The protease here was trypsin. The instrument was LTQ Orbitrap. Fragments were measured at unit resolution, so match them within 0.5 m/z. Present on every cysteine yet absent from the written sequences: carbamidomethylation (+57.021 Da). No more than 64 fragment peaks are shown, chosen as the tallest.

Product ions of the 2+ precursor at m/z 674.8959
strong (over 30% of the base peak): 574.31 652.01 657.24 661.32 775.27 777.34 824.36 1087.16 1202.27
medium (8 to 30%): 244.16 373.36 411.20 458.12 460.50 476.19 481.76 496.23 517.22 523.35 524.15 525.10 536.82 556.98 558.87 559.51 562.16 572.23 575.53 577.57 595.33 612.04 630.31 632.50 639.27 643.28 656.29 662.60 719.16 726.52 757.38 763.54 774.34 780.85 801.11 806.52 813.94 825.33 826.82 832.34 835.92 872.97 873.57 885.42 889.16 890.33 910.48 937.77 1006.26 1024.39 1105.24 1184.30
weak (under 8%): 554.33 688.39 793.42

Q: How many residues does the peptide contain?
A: A total of 14 residues.

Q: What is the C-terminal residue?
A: Lysine (K).

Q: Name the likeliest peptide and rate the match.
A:
#1 GAFTVVLSGGSLIK 99%

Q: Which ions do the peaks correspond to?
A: [(373.36, "y(3)"), (517.22, "y(5)"), (574.31, "y(6)"), (661.32, "y(7)"), (774.34, "y(8)"), (873.57, "y(9)"), (476.19, "b(5)"), (688.39, "b(7)"), (775.27, "b(8)"), (832.34, "b(9)"), (643.28, "y(7)-H2O"), (458.12, "b(5)-H2O"), (757.38, "b(8)-H2O or y(8)-NH3")]